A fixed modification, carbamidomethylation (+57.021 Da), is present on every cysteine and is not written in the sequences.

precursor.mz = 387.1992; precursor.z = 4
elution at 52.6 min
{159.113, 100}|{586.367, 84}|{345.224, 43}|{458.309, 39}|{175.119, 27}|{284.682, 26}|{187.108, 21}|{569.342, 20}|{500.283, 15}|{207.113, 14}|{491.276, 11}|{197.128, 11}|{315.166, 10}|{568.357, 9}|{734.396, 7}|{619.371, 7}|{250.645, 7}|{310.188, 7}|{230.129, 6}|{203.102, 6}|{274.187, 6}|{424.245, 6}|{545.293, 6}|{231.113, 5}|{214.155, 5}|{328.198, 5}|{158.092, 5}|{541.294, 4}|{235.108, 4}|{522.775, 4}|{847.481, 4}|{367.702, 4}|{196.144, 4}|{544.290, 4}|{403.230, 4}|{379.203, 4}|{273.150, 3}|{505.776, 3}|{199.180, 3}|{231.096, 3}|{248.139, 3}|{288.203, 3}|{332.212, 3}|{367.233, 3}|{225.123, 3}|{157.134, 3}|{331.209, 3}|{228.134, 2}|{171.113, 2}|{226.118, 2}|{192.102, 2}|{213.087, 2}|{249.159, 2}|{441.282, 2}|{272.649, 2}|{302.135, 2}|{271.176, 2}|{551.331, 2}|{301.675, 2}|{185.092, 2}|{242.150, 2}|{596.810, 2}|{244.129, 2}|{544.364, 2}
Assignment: AYTEAYLDKGMKR - 0.99
Formula: C68H108N18O21S
Precursor error: +1.3 ppm
Explained intensity: 18%
Protein: Fatty oxidation complex, alpha subunit (fabJ-1, Q5LPC8)
Protein's organism: Ruegeria pomeroyi
Observed mass: 1544.768 Da
Peak labels:
{159.113, 100} <?>|{586.367, 84} <?>|{345.224, 43} <?>|{458.309, 39} <?>|{175.119, 27} <y1+>|{284.682, 26} <?>|{187.108, 21} <?>|{569.342, 20} <?>|{500.283, 15} <?>|{207.113, 14} <a2+>|{491.276, 11} <y4+>|{197.128, 11} <?>|{315.166, 10} <?>|{568.357, 9} <?>|{734.396, 7} <y6+>|{619.371, 7} <y5+>|{250.645, 7} <?>|{310.188, 7} <y5++>|{230.129, 6} <?>|{203.102, 6} <?>|{274.187, 6} <?>|{424.245, 6} <y7++>|{545.293, 6} <?>|{231.113, 5} <?>|{214.155, 5} <?>|{328.198, 5} <?>|{158.092, 5} <y1-NH3+>|{541.294, 4} <y9++>|{235.108, 4} <b2+>|{522.775, 4} <?>|{847.481, 4} <y7+>|{367.702, 4} <y6++>|{196.144, 4} <?>|{544.290, 4} <?>|{403.230, 4} <?>|{379.203, 4} <?>|{273.150, 3} <?>|{505.776, 3} <y8++>|{199.180, 3} <?>|{231.096, 3} <?>|{248.139, 3} <?>|{288.203, 3} <?>|{332.212, 3} <?>|{367.233, 3} <?>|{225.123, 3} <?>|{157.134, 3} <?>|{331.209, 3} <?>|{228.134, 2} <?>|{171.113, 2} <?>|{226.118, 2} <?>|{192.102, 2} <?>|{213.087, 2} <?>|{249.159, 2} <?>|{441.282, 2} <?>|{272.649, 2} <?>|{302.135, 2} <?>|{271.176, 2} <?>|{551.331, 2} <?>|{301.675, 2} <y5-NH3++>|{185.092, 2} <?>|{242.150, 2} <?>|{596.810, 2} <y10-H2O++>|{244.129, 2} <?>|{544.364, 2} <?>
Probable second peptide in the scan: SVQIGIR (2+), giving b2+ 187.108, y2+ 288.203, b3+ 315.166, y3+ 345.224, y4+ 458.309, y5+ 586.367

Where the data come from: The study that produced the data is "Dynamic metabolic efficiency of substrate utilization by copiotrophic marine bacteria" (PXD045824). Species listed for the study: Alteromonas macleodii and Ruegeria pomeroyi DSS-3. Sample details: strain: DSS-3; material: cells; medium: glucose + acetate. The protease here was trypsin. Acquired on Orbitrap Fusion.